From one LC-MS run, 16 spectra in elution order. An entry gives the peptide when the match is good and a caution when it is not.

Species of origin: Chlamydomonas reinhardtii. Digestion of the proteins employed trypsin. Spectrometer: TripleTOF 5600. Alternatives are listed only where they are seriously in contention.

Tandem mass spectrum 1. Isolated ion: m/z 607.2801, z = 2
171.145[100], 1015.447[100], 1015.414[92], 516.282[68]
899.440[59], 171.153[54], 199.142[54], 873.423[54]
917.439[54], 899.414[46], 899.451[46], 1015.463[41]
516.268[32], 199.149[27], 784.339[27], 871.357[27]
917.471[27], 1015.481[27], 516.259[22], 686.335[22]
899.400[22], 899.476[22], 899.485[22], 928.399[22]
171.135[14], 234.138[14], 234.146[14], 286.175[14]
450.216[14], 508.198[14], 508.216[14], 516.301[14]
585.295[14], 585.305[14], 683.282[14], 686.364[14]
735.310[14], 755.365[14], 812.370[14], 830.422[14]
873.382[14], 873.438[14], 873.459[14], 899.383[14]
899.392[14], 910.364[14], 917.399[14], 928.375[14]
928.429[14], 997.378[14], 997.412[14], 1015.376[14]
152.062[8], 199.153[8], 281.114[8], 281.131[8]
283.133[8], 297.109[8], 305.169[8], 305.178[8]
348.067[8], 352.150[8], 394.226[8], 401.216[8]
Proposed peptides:
1) VVSGSTS[Phospho]PNASK (98%)
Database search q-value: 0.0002
Marked peaks: y10 = 1015.414, y5 = 516.282, a2 = 171.153, b2 = 199.142, y10-98 = 917.439, y7 = 784.339, y8 = 871.357, y7-98 = 686.335, y2 = 234.146, b3 = 286.175, y10^2+ = 508.216, y6-98 = 585.295, y6 = 683.282, y9-18 = 910.364, y9 = 928.375, y10-18 = 997.412, y3 = 305.178, y4-18 = 401.216

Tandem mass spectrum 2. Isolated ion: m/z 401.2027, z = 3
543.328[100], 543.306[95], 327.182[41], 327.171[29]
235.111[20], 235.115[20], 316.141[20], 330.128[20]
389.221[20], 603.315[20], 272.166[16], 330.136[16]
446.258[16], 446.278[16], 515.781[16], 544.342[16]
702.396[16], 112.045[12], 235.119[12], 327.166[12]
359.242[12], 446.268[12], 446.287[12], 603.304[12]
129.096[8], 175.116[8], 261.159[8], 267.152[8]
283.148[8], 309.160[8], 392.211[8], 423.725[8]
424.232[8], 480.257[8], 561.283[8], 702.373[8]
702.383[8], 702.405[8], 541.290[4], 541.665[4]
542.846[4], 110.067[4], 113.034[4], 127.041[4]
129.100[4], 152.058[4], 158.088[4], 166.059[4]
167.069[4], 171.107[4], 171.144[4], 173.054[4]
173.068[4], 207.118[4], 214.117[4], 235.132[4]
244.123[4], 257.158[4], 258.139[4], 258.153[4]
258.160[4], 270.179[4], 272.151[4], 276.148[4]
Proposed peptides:
1) RTS[Phospho]PHPSIAR (95%)
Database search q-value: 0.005
Marked peaks: y5 = 543.328, b3-98 = 327.182, y7^2+ = 389.221, y5^2+ = 272.166, b5^2+ = 330.136, y3 = 359.242, y4 = 446.268, y1 = 175.116, y8-98^2+ = 423.725, b4-98 = 424.232, b5-98 = 561.283, b2 = 258.153

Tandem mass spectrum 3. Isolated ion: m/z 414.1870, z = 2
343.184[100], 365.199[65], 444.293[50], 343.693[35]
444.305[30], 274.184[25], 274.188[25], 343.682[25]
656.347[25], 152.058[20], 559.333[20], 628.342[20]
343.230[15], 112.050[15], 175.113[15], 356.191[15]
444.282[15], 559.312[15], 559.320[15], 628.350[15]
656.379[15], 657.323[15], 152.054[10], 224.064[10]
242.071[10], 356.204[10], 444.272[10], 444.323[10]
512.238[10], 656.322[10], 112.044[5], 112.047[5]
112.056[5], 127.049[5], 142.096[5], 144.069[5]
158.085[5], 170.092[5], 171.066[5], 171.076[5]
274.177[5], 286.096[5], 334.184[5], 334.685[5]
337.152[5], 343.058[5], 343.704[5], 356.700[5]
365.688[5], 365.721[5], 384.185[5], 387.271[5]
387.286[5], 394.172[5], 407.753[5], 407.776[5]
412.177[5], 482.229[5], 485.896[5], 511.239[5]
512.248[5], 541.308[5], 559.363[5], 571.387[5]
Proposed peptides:
1) TS[Phospho]DGLVR (80%)
2) T[Phospho]SDGLVR (20%)
The fragments leave the site open.
Marked peaks, assuming the first: precursor-98^2+ = 365.199, y4 = 444.293, y2 = 274.188, y6-98 = 628.342, y5 = 559.320, b2-98 = 171.076, y3 = 387.271, y5-18 = 541.308

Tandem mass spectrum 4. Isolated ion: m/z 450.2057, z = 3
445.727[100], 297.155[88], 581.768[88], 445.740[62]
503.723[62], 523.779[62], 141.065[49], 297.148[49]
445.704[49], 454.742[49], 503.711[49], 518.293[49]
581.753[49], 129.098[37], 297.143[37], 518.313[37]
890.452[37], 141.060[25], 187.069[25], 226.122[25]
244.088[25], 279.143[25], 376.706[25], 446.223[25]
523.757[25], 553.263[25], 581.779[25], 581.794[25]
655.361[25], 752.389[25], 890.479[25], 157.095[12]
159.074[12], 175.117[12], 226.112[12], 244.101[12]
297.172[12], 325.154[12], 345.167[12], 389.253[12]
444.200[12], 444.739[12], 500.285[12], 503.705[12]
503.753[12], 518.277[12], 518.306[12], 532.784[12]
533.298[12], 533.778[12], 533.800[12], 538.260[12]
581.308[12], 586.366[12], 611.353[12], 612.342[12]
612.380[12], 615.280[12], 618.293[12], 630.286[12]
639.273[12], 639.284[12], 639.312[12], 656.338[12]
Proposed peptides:
1) ADGVSS[Phospho]PHELTR (75%)
2) ADGVS[Phospho]SPHELTR (25%)
The fragments leave the site open.
Marked peaks, assuming the first: y10^2+ = 581.768, y8^2+ = 503.723, y8-98^2+ = 454.742, y4 = 518.293, b2 = 187.069, b3 = 244.088, y6^2+ = 376.706, y9^2+ = 553.263, y5 = 655.361, a2 = 159.074, y1 = 175.117, b4-18 = 325.154, y3 = 389.253, precursor-18^3+ = 444.200, y4-18 = 500.285, y10-98^2+ = 532.784, y11-18^2+ = 630.286, y11^2+ = 639.284

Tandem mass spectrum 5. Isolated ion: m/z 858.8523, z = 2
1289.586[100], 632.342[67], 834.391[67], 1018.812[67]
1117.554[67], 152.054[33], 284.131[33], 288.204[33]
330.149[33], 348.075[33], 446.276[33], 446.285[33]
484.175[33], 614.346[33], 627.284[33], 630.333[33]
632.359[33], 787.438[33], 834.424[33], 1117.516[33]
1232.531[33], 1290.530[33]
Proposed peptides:
1) GSGGAGDVS[Phospho]DSDGESALR (90%)
Marked peaks: y6 = 632.342, y8 = 834.391, y2 = 288.204, y4 = 446.276, b7-18 = 484.175, y11-98 = 1117.516, y12-98 = 1232.531

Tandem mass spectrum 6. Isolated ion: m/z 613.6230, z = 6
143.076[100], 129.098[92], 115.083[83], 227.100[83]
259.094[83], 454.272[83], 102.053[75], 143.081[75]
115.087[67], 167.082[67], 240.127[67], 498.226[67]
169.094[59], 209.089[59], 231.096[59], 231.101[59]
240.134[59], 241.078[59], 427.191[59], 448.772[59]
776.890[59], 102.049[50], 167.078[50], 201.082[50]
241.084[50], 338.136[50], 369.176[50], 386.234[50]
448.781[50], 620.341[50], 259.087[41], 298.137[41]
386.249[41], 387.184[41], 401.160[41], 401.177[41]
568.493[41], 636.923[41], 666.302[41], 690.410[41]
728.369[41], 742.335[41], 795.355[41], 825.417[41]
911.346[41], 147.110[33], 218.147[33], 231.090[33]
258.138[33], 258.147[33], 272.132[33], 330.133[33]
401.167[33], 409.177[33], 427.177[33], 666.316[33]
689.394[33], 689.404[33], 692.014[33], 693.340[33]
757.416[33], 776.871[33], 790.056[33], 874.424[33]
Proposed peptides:
1) AAEEPAEEKEPEPVKEPS[Phospho]PPAEDEDERPKPAAK (90%)
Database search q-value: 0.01
Marked peaks: b2 = 143.081, a2 = 115.087, b5 = 498.226, y8^2+ = 448.772, y14^2+ = 776.890, y4 = 386.234, y13^2+ = 728.369, y15^2+ = 825.417, y1 = 147.110, y2 = 218.147, b4 = 401.167

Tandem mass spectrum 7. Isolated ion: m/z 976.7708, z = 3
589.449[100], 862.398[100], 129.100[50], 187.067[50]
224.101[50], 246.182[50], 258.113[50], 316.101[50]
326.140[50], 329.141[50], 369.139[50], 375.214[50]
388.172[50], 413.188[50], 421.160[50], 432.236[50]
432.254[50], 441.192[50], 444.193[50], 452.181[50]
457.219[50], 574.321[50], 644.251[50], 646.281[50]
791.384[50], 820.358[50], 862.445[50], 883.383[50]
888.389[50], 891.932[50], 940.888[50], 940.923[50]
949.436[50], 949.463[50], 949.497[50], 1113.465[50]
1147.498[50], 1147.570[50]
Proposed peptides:
1) YLQDAEADAAPSGPGNGS[Phospho]PTSGGSSAAGEVK (55%)
Marked peaks: y2 = 246.182, y4 = 432.254, y6 = 574.321, y18^2+ = 820.358, y20-18^2+ = 883.383, b8-18 = 888.389, y21-98^2+ = 891.932, y21^2+ = 940.888, y11 = 949.463, y13 = 1147.570

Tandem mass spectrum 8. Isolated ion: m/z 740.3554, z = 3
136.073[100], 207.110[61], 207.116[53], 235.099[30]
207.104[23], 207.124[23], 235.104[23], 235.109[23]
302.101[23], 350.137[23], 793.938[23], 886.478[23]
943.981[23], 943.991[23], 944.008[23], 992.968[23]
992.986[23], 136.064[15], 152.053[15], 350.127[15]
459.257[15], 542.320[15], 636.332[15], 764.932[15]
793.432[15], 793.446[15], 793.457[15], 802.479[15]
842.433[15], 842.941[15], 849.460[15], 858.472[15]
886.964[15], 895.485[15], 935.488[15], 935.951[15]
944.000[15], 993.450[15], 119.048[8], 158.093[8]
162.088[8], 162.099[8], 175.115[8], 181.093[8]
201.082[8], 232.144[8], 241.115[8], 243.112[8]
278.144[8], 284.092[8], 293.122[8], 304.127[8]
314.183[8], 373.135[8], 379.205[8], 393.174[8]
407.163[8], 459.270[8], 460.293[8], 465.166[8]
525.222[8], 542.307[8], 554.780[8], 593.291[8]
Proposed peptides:
1) YADGEGGQVAYIAQRT[Phospho]QVGR (90%)
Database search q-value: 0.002
Marked peaks: a2 = 207.116, b2 = 235.109, DGE internal = 302.101, b3 = 350.137, y15-98^2+ isotope = 793.938, y17-98^2+ = 886.478, y18-98^2+ = 943.981, y18^2+ = 992.968, y10^2+ = 636.332, y14-98^2+ = 764.932, y15-98^2+ = 793.432, y15^2+ = 842.433, y15^2+ isotope = 842.941, y1-17 = 158.093, y2 = 232.144, GGQ internal = 243.112, DGE-18 internal = 284.092, y3-17 = 314.183, ADGE internal = 373.135, b4 = 407.163, y4 = 459.270, y5-98 = 542.307, y9^2+ = 554.780

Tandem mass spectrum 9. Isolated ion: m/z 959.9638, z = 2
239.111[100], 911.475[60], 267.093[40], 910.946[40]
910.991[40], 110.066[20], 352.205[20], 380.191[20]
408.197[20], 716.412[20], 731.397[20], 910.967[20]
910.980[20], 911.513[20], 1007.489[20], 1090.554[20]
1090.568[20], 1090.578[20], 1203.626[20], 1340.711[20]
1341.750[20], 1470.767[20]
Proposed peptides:
1) THIEHIT[Phospho]QYGIGNEAR (90%)
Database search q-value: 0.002
Marked peaks: b2 = 239.111, precursor-98^2+ = 910.946, b3 = 352.205, HIE internal = 380.191, b6 = 731.397, y9 = 1007.489, y11-98 = 1203.626

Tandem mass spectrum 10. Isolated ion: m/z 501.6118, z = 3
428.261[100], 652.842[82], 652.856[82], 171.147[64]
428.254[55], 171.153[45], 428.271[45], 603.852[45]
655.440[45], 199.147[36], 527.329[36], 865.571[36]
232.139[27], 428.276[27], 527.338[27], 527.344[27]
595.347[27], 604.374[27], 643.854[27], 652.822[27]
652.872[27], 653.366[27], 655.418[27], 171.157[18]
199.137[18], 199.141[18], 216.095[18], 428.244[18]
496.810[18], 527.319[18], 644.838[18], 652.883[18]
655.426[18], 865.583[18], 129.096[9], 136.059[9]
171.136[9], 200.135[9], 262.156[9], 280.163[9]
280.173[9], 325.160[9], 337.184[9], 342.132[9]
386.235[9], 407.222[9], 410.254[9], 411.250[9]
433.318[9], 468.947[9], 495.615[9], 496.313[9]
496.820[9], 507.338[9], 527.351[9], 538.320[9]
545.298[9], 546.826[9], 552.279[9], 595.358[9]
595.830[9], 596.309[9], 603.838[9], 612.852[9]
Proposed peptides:
1) VVNTGS[Phospho]PIKVPVGR (95%)
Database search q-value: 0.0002
Marked peaks: y4 = 428.261, y12^2+ = 652.842, a2 = 171.147, y12-98^2+ = 603.852, b2 = 199.147, y5 = 527.329, y8 = 865.571, y2 = 232.139, y6 = 655.426, y4-18 = 410.254, precursor-98^3+ = 468.947, y10-98^2+ = 496.313, y10^2+ = 545.298, y11-98^2+ = 546.826, y11^2+ = 595.830

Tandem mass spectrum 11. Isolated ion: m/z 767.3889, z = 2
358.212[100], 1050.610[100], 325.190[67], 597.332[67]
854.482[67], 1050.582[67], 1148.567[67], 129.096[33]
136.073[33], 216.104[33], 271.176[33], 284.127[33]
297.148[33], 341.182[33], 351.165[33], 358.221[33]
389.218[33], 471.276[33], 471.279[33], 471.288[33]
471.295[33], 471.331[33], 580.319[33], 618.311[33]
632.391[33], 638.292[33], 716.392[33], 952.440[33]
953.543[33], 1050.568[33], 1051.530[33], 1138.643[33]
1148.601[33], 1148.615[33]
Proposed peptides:
1) GAGLSPVGSIGS[Phospho]PGGLK (90%)
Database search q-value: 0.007
Marked peaks: PGGL internal = 325.190, y7-98 = 597.332, y10-98 = 854.482, y12-98 = 1050.582, y12 = 1148.567, SPVG internal = 341.182, y5 = 471.295, y13^2+ = 618.311, y6 = 638.292, y10 = 952.440, y11-98 = 953.543, y11 = 1051.530

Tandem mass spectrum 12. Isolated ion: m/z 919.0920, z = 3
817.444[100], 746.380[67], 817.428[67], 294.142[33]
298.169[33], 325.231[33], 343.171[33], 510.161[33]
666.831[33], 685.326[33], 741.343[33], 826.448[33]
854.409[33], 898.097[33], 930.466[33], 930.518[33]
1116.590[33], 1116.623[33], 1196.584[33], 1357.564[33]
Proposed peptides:
1) RWPEDGINT[Phospho]EDM[Oxidation]VWLAEEANKR (90%)
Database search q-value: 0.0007
Marked peaks: y6 = 746.380, y7 = 817.428, b6 = 741.343, b7 = 854.409, y8 = 930.518, y9 = 1116.590

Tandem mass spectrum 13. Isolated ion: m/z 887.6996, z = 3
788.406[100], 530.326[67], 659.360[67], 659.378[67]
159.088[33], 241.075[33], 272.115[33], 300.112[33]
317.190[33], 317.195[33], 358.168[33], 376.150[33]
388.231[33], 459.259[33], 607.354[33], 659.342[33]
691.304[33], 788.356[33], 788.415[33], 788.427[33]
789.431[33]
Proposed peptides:
1) GGWSDGEGNGAPDYDS[Phospho]DIEEAAAAAR (40%)
2) GGWSDGEGNGAPDY[Phospho]DSDIEEAAAAAR (10%)
3) GGWS[Phospho]DGEGNGAPDYDSDIEEAAAAAR (10%)
The fragments leave the site open.
Marked peaks, assuming the first: y3 = 317.195, y4 = 388.231, y5 = 459.259, y7 = 659.342, y15-98^2+ = 788.356

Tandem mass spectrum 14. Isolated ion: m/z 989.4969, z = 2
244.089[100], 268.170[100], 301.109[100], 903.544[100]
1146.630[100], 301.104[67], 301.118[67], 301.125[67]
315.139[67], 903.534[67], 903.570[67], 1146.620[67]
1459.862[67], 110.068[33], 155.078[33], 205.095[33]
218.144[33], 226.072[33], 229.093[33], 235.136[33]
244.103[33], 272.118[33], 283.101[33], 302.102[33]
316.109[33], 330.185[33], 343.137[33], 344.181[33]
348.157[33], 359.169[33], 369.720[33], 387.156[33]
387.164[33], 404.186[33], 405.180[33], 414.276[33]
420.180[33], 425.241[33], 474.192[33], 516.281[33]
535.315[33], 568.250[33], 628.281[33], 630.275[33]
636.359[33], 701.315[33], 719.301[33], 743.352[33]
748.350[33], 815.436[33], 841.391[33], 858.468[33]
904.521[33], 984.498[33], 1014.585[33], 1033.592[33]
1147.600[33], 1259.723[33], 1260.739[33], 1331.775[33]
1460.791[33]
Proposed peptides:
1) DQGFAEAINEPGLTFVAAK (90%)
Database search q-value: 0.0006
Marked peaks: b2 = 244.089, b3 = 301.118, y9 = 903.534, y11 = 1146.620, b3-18 = 283.101, y5 = 535.315, y6 = 636.359, b7 = 719.301, y12 = 1259.723

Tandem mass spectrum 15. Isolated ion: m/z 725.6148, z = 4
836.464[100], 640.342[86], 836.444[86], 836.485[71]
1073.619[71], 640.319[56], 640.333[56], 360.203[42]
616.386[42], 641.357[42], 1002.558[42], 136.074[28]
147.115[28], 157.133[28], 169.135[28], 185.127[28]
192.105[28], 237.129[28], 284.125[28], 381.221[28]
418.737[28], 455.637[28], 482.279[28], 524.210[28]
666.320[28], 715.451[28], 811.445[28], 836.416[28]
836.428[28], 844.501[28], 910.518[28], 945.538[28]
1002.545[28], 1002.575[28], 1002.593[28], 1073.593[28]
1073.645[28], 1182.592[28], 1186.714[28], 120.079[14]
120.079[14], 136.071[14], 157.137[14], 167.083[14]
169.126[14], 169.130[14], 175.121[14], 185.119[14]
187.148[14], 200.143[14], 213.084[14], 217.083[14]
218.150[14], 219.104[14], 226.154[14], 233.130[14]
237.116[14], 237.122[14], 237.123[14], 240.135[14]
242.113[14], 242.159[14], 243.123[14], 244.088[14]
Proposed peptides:
1) LALAQANEVAASALESVDET[Phospho]PVSATYAK (30%)
2) LALAQANEVAASALES[Phospho]VDETPVSATYAK (15%)
3) LALAQANEVAAS[Phospho]ALESVDETPVSATYAK (15%)
The fragments leave the site open.
Marked peaks, assuming the first: y8 = 836.444, y6 = 640.333, imm. Y = 136.074, y1 = 147.115, a2 = 157.133, b2 = 185.127, y8^2+ = 418.737, b8 = 811.445, y2 = 218.150
Probable co-eluting peptide: YTLAGTEVSALLGR (2+), giving y1 = 175.121, y7 = 715.451, y9 = 945.538, y10 = 1002.558, y11 = 1073.593

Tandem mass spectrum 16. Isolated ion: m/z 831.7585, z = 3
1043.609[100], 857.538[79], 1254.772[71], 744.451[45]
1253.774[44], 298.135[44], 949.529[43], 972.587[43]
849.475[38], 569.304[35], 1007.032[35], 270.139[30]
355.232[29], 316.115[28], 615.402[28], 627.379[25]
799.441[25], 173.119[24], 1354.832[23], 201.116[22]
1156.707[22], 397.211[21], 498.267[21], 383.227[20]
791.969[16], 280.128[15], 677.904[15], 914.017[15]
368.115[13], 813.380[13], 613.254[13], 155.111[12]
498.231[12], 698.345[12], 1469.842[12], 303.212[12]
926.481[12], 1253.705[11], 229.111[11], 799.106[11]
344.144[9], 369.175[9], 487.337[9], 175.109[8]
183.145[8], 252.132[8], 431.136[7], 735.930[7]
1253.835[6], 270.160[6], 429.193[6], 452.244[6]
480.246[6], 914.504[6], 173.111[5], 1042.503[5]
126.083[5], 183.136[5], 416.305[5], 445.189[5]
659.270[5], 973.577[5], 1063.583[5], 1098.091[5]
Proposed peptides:
1) S[Phospho]LSLDAEDLDTPIADLEQALKR (80%)
2) SLS[Phospho]LDAEDLDTPIADLEQALKR (5%)
The fragments leave the site open.
Marked peaks, assuming the first: y6 = 744.451, b6-98 = 569.304, y5 = 615.402, b4-98 = 383.227, b3 = 368.115, b7-98 = 698.345, y2 = 303.212, y11 = 1253.705, y4 = 487.337, y3 = 416.305